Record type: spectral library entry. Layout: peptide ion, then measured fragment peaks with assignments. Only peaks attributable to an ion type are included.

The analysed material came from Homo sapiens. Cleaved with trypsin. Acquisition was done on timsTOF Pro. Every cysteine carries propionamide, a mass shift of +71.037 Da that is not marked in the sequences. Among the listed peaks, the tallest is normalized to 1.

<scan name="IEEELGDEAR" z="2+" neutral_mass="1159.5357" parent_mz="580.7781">
<MZ>243.136 372.178 375.202 388.137 473.225 483.208 490.226 501.220 529.235 547.247 571.767 660.333 771.362 789.375 900.412 918.414 1029.443 1047.458</MZ>
<ab>0.075 0.120 0.172 0.058 0.065 0.029 0.116 0.095 0.029 0.817 0.032 0.562 0.045 0.491 0.086 1.000 0.054 0.358</ab>
<annotation>"b2" "b3" "y3" "EEE internal" "a4" "b4-H2O" "y4" "b4" "y5-H2O" "y5" "p-H2O(2+)" "y6" "y7-H2O" "y7" "y8-H2O" "y8" "y9-H2O" "y9"</annotation>
</scan>
Confidence: high, 99%